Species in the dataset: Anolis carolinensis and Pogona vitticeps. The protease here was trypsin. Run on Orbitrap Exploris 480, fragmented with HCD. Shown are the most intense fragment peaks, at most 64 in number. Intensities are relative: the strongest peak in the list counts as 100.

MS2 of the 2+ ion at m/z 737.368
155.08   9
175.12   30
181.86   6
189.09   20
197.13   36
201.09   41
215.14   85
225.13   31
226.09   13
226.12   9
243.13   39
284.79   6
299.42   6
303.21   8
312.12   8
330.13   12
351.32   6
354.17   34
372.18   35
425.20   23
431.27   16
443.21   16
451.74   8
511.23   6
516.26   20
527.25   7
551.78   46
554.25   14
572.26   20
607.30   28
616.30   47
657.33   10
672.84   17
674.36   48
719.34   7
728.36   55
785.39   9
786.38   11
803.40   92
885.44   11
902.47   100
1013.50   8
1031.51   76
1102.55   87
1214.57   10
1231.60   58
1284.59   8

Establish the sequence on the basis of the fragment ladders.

With a charge of 2+, the precursor at m/z 737.368 amounts to 1472.721 Da as a neutral molecule.

y series (read from the C-terminus; start 19.018, water plus a proton):
y1 175.12: +156.10 = R
y2 303.21: +128.09 = K
y3 431.27: +128.06 = Q
y5 674.36: +243.09 = a gap consistent with D + Q, or E + N, or G + W
y6 803.40: +129.04 = E
y7 902.47: +99.07 = V
y8 1031.51: +129.04 = E
y9 1102.55: +71.04 = A
y10 1231.60: +129.05 = E
MH+ - last y ion: 242.13 = a gap consistent with E + L/I, or K + N

b series, N-terminal residue first, counted from a proton (1.007):
b2 243.13: +242.12 = a gap consistent with E + L/I, or K + N
b3 372.18: +129.05 = E
b4 443.21: +71.03 = A
b5 572.26: +129.05 = E

So far the sequence reads [242.12]EAEVE[243.09]QKR, with masses in place of the unread parts.

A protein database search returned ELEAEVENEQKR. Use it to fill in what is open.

The gap of 242.12 is EL, calculated 242.127.
The gap of 243.09 is NE, calculated 243.086.
Peptide mass: 1472.711 Da (calculated).

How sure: 0.99
Identified fragments: 175.12 -> y1, 201.09 -> internal EA, 215.14 -> a2, 225.13 -> b2-H2O, 243.13 -> b2, 303.21 -> y2, 312.12 -> internal EAE-H2O, 330.13 -> internal EAE, 354.17 -> b3-H2O, 372.18 -> b3, 425.20 -> b4-H2O, 431.27 -> y3, 443.21 -> b4, 451.74 -> y7^2+, 516.26 -> y8^2+, 551.78 -> y9^2+, 554.25 -> b5-H2O, 572.26 -> b5, 607.30 -> y10-H2O^2+, 616.30 -> y10^2+, 657.33 -> y5-NH3, 672.84 -> y11^2+, 674.36 -> y5, 728.36 -> precursor-H2O^2+, 785.39 -> y6-H2O, 786.38 -> y6-NH3, 803.40 -> y6, 885.44 -> y7-NH3, 902.47 -> y7, 1013.50 -> y8-H2O, 1031.51 -> y8, 1102.55 -> y9, 1214.57 -> y10-NH3, 1231.60 -> y10